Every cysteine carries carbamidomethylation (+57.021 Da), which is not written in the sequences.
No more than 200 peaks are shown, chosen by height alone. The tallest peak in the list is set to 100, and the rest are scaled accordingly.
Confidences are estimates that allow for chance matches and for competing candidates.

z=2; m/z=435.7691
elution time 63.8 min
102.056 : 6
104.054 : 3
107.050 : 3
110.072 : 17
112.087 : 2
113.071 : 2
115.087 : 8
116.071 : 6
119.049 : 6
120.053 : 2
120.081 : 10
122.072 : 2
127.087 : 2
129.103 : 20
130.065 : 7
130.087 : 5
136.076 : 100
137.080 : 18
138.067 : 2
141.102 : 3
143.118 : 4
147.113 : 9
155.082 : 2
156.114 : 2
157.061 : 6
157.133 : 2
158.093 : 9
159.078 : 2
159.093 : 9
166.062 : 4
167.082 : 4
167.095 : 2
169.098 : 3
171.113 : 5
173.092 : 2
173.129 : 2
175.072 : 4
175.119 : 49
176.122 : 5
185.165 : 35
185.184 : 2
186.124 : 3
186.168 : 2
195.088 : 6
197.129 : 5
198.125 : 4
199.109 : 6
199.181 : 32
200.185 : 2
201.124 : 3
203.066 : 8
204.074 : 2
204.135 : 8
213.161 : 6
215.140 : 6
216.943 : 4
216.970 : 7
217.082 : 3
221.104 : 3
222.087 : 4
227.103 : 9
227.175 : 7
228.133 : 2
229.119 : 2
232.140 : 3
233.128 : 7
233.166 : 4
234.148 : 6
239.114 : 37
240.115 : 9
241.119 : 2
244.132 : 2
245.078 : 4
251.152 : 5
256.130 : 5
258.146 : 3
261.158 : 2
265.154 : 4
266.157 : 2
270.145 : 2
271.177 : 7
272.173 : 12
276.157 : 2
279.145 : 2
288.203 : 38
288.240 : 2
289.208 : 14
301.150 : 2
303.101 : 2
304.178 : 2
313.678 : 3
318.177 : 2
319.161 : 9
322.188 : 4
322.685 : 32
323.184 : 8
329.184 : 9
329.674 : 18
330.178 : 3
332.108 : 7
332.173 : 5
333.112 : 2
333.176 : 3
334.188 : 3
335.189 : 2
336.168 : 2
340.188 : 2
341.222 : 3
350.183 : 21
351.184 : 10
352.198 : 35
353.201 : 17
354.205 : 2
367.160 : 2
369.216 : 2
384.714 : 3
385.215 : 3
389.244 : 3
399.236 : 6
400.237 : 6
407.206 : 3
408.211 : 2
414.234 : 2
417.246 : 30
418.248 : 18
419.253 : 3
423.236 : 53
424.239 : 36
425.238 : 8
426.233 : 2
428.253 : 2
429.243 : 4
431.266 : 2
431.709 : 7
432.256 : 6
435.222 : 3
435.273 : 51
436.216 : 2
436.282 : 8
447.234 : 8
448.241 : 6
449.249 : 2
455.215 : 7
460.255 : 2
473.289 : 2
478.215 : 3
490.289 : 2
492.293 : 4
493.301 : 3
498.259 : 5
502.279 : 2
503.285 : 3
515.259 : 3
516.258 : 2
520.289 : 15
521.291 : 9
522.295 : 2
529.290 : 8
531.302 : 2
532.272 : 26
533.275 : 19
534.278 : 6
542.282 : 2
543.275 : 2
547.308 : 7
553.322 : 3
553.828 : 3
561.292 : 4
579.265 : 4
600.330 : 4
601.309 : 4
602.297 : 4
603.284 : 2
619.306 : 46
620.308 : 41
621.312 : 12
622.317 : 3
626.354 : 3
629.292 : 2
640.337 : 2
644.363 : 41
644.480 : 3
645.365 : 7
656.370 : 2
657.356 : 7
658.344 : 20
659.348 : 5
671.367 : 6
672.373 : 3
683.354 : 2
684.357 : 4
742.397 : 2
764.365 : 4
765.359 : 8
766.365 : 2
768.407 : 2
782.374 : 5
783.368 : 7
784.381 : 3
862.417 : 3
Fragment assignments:
  102.06 immonium E
  129.10 y1-H2O
  130.09 y1-NH3
  147.11 y1
  199.18 a2
  200.19 a2 M+1
  227.18 b2
  258.15 y2-H2O
  265.15 y5-H2O++
  276.16 y2
  313.68 y6-H2O++
  322.69 y6++
  323.18 y6++ M+1
  389.24 y3
  490.29 y4
  547.31 y5
  626.35 y6-H2O
  644.36 y6
  645.37 y6 M+1
Top hit: LLPGTIEK [90%]
Modifications: none | Theoretical neutral mass: 869.5222 Da | Error: +1.6 ppm | Explained intensity: 12% | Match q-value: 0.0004 | Protein: Rho guanine nucleotide exchange factor 7 (ARHGEF7, Q14155) | Position in protein: 48-55 | Protein's organism: Homo sapiens | Precursor neutral mass: 869.524 Da | Order not fixed by the main ion series: none
Likely also present: THLAPYSDELR, 3+, precursor 434.56. Ions: y1 175.12, b2 239.11, y2 288.20, b3 352.20, y3 417.25, b4 423.24, b5 520.29, y4 532.27, y5 619.31, b6 683.35

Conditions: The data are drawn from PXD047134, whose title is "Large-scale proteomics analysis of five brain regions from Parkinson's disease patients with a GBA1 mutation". Organism of origin: Homo sapiens. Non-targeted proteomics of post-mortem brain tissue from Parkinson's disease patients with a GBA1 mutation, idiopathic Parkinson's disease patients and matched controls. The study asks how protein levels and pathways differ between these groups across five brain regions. Sample details: material: brain tissue; clinical group: idiopathic Parkinson's disease. Digestion: trypsin. Precursors were fragmented using HCD; instrument: Q Exactive HF.